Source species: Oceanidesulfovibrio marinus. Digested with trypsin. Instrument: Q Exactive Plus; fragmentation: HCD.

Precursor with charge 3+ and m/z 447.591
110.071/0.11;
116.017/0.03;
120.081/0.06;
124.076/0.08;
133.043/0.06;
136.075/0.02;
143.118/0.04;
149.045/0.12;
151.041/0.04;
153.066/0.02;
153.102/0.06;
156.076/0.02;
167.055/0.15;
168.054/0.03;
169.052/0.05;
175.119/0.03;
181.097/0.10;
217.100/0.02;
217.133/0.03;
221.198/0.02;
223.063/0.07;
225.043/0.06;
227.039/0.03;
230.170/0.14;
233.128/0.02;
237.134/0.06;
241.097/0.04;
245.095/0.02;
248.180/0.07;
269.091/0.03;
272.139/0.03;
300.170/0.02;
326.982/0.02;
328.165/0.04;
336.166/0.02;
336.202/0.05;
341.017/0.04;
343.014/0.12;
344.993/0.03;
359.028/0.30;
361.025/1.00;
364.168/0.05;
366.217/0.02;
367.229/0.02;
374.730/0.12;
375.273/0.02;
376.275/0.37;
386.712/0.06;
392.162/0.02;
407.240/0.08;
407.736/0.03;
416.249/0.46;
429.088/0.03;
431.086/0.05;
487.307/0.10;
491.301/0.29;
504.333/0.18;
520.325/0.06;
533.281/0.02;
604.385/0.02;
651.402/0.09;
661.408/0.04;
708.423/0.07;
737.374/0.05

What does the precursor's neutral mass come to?
First m/z − 1.00728, then × 3: 1339.751 Da.

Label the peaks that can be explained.
376.275 [y1], 491.301 [y2], 604.385 [y3], 661.408 [y4], 237.134 [b2], 336.202 [b3], 407.240 [b4], 520.325 [b5], 737.374 [b7], 110.071 [H immonium], 133.043 [C(cam) immonium], 230.170 [intact tag]

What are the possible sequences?
VHVALC[+57.0215]GLDK[+229.1629]
Probability correct: 99%
Not ruled out: none

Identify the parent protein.
4Fe-4S dicluster domain-containing protein (E8L03_10985, A0ABX6NFS2), residues 233 to 242; number of other genes with the same peptide: 1.

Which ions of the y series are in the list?
y1, y2, y3 and y4.

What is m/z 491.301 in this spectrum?
The peak at m/z 491.301 is y2: the last 2 residues (DK), charge 1+.